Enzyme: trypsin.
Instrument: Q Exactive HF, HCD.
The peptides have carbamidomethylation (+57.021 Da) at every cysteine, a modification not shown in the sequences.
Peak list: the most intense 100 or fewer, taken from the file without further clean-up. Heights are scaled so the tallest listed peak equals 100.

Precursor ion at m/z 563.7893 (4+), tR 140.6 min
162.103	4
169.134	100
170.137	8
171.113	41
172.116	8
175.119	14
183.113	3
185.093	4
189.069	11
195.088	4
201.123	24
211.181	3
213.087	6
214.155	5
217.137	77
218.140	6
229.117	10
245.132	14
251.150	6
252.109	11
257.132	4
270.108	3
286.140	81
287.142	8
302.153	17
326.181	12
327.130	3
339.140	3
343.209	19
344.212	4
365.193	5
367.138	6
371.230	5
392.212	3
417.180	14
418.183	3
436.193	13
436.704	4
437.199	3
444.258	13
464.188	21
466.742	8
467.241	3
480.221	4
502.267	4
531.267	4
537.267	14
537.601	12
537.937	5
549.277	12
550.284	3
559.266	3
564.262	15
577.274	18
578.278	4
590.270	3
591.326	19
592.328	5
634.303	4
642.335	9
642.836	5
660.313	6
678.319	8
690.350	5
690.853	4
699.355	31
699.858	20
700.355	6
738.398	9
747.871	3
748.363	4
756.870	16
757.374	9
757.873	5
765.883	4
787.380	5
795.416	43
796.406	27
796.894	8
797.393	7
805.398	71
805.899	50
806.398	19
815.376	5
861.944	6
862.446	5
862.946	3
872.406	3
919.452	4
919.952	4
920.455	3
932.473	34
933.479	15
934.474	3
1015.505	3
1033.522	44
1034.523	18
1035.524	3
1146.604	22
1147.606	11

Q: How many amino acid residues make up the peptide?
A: Number of residues: 21.

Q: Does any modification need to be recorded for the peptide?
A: None to report.

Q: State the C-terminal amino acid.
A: It is arginine (R).

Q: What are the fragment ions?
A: 175.119 = y1; 343.209 = y3; 444.258 = y4; 591.326 = y5; 738.398 = y6; 795.416 = y7; 932.473 = y8; 466.742 = y8++; 1033.522 = y9; 1146.604 = y10; 642.335 = y11++; 699.355 = y13++; 756.870 = y14++; 805.398 = y15++; 537.267 = y15+++; 861.944 = y16++; 919.452 = y17++; 245.132 = b2; 302.153 = b3; 326.181 = y3-NH3; 1015.505 = y9-H2O; 690.350 = y13-H2O++; 747.871 = y14-H2O++; 748.363 = y14-NH3++; 217.137 = a2; 171.113 = internal-GL; 185.093 = internal-PD-CO; 189.069 = internal-MG; 195.088 = internal-GH; 201.123 = internal-LD-CO; 213.087 = internal-PD; 229.117 = internal-LD; 251.150 = internal-HL; 252.109 = internal-GGH; 270.108 = internal-PDG; 286.140 = internal-GLD; 327.130 = internal-PDGG; 365.193 = internal-GGHL; 367.138 = internal-DGGH; 417.180 = internal-MGLD; 464.188 = internal-PDGGH; 577.274 = internal-PDGGHL; 172.116 = internal-GL iso1; 218.140 = a2 iso1; 287.142 = internal-GLD iso1; 344.212 = y3 iso1; 418.183 = internal-MGLD iso1; 467.241 = y8++ iso1; 537.601 = y15+++ iso1; 537.937 = y15+++ iso2; 578.278 = internal-PDGGHL iso1; 592.328 = y5 iso1; 642.836 = y11++ iso1; 690.853 = y13-H2O++ iso1; 699.858 = y13++ iso1; 700.355 = y13++ iso2; 757.374 = y14++ iso1; 757.873 = y14++ iso2; 805.899 = y15++ iso1; 806.398 = y15++ iso2; 862.446 = y16++ iso1; 862.946 = y16++ iso2; 919.952 = y17++ iso1; 920.455 = y17++ iso2; 933.479 = y8 iso1; 934.474 = y8 iso2; 1034.523 = y9 iso1; 1035.524 = y9 iso2; 1147.606 = y10 iso1

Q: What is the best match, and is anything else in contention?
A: IMGLDLPDGGHLTHGFFTPAR (99%)

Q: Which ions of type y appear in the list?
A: y1, y3, y4, y5, y6, y7, y8, y9, y10, y11, y13, y14, y15, y16 and y17.

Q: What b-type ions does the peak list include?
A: b2 and b3.

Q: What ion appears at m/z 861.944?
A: The ion observed at m/z 861.944 is y16++. It represents the last 16 residues (LPDGGHLTHGFFTPAR), charge 2+.